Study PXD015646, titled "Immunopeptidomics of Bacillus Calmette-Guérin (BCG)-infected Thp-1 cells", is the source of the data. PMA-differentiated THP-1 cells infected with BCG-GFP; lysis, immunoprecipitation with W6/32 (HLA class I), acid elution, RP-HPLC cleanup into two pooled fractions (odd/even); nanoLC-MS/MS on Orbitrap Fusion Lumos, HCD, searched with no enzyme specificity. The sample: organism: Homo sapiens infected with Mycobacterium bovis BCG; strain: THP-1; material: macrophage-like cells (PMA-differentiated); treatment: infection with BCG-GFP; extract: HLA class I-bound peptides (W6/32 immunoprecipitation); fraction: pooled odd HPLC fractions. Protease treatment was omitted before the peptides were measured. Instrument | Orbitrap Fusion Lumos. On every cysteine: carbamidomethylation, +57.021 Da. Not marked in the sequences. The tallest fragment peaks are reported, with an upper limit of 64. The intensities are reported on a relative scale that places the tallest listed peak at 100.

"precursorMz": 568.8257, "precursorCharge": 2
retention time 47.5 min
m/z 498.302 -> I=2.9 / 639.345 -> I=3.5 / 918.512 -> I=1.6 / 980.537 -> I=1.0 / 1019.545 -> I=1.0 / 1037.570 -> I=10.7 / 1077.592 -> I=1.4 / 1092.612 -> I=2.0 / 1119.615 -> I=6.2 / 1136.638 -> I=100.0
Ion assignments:
m/z 1136.638: precursor
m/z 639.345: y5
m/z 498.302: b4
m/z 918.512: b7
m/z 980.537: y8
Peptide call: RLLDYTRTV - 90%
Modifications: none; Chemical formula: C50H85N15O15; Calculated monoisotopic mass: 1135.6350 Da; Precursor error: +1.7 ppm; Matched intensity: 84%; Bonds covered: 3 of 8; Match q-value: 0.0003; From protein: Phosphatidylinositol polyphosphate 5-phosphatase type IV (INPP5E, Q9NRR6); Protein positions: 435-443; Measured neutral mass: 1135.637 Da; Order not fixed by the main ion series: L2-D4, Y5-R7, T8-V9